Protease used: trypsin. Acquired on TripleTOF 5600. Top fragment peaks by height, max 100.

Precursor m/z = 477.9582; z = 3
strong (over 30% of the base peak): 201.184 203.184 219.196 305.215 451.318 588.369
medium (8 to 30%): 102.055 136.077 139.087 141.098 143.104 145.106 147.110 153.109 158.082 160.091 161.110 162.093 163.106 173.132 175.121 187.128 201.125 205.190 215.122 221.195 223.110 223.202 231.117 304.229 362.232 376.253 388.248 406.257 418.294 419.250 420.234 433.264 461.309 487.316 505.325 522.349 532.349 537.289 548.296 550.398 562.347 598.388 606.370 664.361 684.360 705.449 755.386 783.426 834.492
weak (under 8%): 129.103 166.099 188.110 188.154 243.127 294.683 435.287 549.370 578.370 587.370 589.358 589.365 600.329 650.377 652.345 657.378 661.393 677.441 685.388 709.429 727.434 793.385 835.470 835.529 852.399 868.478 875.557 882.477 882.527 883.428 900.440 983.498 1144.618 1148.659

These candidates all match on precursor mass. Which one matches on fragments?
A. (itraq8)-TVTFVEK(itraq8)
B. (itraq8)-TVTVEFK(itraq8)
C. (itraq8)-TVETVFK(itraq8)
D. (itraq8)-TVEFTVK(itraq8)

(itraq8)-TVTVEFK(itraq8), choice B. Matched ions (b and y): 4 for A, 8 for B, 5 for C and 5 for D.

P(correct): 99%
Peak labels:
y1+ 451.32
b3-H2O+ 588.37
whole tag 305.22
b2+ 505.33
b3+ 606.37
y2+ 598.39
b1+ 406.26
b5+ 834.49
b4+ 705.45
b2-H2O+ 487.32
immonium E 102.06
y3-H2O+ 709.43
y3+ 727.43